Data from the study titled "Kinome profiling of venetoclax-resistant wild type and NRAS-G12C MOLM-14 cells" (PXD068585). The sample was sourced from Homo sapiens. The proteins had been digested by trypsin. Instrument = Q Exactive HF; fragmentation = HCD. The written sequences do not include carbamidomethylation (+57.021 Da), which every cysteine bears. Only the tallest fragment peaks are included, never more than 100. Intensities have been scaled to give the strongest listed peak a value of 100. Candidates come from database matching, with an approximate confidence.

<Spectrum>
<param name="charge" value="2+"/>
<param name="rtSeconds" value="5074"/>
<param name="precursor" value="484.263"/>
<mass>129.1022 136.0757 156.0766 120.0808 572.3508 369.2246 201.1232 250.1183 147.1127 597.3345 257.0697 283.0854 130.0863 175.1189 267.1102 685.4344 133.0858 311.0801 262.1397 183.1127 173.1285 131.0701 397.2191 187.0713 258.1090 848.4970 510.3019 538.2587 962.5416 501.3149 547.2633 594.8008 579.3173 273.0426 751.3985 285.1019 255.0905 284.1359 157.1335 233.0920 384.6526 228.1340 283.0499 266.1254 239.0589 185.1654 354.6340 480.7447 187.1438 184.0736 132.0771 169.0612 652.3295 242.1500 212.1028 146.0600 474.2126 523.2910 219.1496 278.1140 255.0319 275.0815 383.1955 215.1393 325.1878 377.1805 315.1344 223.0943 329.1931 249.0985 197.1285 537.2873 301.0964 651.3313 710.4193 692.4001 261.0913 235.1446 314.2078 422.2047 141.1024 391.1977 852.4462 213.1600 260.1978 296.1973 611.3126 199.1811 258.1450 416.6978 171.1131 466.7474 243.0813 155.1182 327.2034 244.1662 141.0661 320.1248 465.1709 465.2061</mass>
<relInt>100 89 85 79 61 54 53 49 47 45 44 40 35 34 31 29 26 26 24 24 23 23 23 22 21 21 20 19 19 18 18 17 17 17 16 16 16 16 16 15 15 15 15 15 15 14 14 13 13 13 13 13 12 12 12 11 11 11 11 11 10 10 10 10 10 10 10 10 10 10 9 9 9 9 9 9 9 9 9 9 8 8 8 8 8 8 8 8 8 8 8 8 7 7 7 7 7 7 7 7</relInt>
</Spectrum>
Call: EGALSLLQH
Certainty: high
Other possibilities: none found
Modified residues: none
Explained intensity: 15%
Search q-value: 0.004
Protein match: Ethanolamine kinase 1 (ETNK1, Q9HBU6)
Residues: 120-128
Species: Homo sapiens
Peak labels: y1 156.0766, y5 597.3345, y2-NH3 267.1102, y3 397.2191, b2 187.0713, b3 258.1090, y4 510.3019, y2 284.1359, y2-H2O 266.1254, b2-H2O 169.0612, y6 710.4193